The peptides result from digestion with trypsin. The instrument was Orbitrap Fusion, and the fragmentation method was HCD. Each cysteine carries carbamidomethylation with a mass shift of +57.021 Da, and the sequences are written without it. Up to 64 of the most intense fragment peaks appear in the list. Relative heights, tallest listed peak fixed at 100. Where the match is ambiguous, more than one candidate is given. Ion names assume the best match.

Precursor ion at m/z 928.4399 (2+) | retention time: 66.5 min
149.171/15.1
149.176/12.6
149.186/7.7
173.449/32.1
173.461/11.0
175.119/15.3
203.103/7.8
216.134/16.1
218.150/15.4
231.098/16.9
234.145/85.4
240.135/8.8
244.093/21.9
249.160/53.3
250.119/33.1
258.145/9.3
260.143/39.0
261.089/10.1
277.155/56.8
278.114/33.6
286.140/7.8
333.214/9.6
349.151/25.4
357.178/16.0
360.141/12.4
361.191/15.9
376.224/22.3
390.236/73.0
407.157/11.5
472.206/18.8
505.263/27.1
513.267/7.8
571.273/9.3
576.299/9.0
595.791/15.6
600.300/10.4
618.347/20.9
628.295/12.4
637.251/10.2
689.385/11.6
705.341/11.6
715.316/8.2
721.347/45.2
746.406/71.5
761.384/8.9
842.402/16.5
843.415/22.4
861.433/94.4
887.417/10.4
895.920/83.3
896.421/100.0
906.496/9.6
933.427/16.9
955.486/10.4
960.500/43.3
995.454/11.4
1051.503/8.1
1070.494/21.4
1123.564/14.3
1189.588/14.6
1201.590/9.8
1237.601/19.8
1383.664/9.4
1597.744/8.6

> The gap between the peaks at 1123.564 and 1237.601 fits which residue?
Subtraction gives 114.037, which matches the residue mass of asparagine (N) (114.043).

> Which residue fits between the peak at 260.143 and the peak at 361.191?
Spacing 101.048 -> threonine (T), residue mass 101.048.

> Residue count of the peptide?
Peptide length = 17 residues.

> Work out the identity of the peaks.
861.433: y9; 234.145: y2; 390.236: y4; 746.406: y8; 960.500: y10; 260.143: b2; 505.263: y5; 843.415: y9-H2O; 244.093: int(N[Deamidated]GA); 618.347: y6; 1237.601: y12; 216.134: y2-H2O; 357.178: int(N[Deamidated]GAL); 361.191: b3; 1123.564: y11; 360.141: int(TEE); 689.385: y7; 407.157: int(ENY); 995.454: b8; 333.214: y3; 286.140: int(LDG)

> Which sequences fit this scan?
MKTEENYVN[Deamidated]GALDGVSK
Probability: 99%

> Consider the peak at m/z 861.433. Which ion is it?
The ion observed at m/z 861.433 is y9. It represents the last 9 residues (NGALDGVSK), charge 1+.

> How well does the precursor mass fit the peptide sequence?
Theory gives m/z 928.4407; the error is then -0.9 ppm.

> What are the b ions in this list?
b2, b3 and b8.